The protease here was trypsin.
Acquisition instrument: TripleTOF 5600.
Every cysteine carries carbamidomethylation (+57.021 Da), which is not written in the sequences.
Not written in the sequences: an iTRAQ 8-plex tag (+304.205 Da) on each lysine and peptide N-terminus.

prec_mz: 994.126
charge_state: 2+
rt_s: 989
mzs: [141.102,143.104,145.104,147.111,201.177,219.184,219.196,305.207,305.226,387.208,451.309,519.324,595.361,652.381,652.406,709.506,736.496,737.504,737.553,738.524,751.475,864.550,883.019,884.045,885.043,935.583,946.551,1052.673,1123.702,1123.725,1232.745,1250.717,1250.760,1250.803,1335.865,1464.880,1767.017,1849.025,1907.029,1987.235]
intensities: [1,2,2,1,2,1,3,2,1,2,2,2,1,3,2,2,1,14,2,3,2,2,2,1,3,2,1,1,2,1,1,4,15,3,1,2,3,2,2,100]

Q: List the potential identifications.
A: KPFAAIVGGSK
How sure: 0.99

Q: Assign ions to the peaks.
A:
1250.760 → y(10)
737.504 → b(1)
652.406 → y(4)
935.583 → y(7)
709.506 → a(1)
751.475 → y(5)
1123.702 → b(5)
864.550 → y(6)
1052.673 → b(4)
595.361 → y(3)
1335.865 → b(7)
1232.745 → y(10)-18